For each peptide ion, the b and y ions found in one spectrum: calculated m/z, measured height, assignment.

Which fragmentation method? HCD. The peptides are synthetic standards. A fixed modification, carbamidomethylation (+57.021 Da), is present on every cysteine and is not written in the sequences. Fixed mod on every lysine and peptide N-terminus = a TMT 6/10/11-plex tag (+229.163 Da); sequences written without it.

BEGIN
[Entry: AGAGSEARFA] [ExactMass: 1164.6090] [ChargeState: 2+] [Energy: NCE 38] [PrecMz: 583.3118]
#M/Z I(rel) label
702.36 999 b6
464.26 979 y4
465.25 849 b8++
865.42 390 y9
301.21 380 b1
573.32 310 b5
773.40 300 b7
486.29 230 b4
237.12 160 y2
393.22 160 y3
429.27 160 b3
358.23 150 b2
END

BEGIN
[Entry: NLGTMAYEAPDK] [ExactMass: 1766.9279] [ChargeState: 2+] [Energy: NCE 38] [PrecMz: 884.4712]
#M/Z I(rel) label
376.28 999 y1
588.36 719 y3
344.21 669 b1
659.39 320 y4
615.37 300 b4
817.44 270 b6
457.30 240 b2
514.32 230 b3
746.41 220 b5
1109.55 150 b8
980.51 110 b7
788.44 90 y5
951.50 80 y6
1180.59 70 b9
491.30 60 y2
1022.54 60 y7
1153.58 30 y8
1311.65 30 y10
1392.67 20 b11
1254.62 10 y9
END

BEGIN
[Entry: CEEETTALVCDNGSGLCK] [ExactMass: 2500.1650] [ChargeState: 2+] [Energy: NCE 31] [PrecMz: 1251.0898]
#M/Z I(rel) label
1239.57 999 y9
964.51 939 y7
1163.55 787 b8
1262.61 787 b9
1050.46 757 b7
1338.63 605 y10
1537.67 515 b11
777.33 484 b4
979.42 454 b6
878.38 394 b5
1451.72 394 y11
536.31 333 y2
1522.76 303 y12
850.47 272 y6
376.28 242 y1
519.24 242 b2
706.41 242 y4
1079.54 242 y8
648.29 212 b3
1623.80 212 y13
1724.85 212 y14
390.20 121 b1
793.44 121 y5
1422.64 121 b10
1651.71 91 b12
649.39 61 y3
END

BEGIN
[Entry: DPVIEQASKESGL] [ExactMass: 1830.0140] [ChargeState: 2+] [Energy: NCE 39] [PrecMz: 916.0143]
#M/Z I(rel) label
345.20 999 b1
541.32 240 b3
442.25 140 b2
654.40 120 b4
849.49 110 y6
783.45 100 b5
920.53 100 y7
1486.83 90 y12
1177.63 80 y9
762.46 70 y5
911.50 70 b6
1048.58 60 y8
982.54 50 b7
1290.71 50 y10
778.44 40 b10++
850.47 40 b12++
713.92 30 b9++
821.96 20 b11++
1069.57 20 b8
1389.78 10 y11
END

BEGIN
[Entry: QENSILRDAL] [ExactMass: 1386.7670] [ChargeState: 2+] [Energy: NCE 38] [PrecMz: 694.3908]
#M/Z I(rel) label
593.32 999 b8++
688.35 869 b4
801.43 679 b5
358.23 559 b1
487.27 380 b2
535.81 320 b7++
601.31 260 b3
1030.55 260 y9
901.51 240 y8
914.51 230 b6
628.84 200 b9++
474.27 140 y4
132.10 130 y1
203.14 120 y2
587.35 120 y5
787.47 110 y7
700.44 60 y6
318.17 20 y3
END

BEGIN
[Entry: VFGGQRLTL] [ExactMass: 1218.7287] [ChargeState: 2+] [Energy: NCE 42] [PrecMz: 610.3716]
#M/Z I(rel) label
329.24 999 b1
533.33 589 b3
590.35 579 b4
437.76 569 b6++
891.50 559 y8
476.31 490 b2
718.41 400 b5
233.15 320 y2
744.44 260 y7
132.10 120 y1
544.82 90 b8++
502.33 70 y4
494.30 60 b7++
687.41 60 y6
630.39 30 y5
END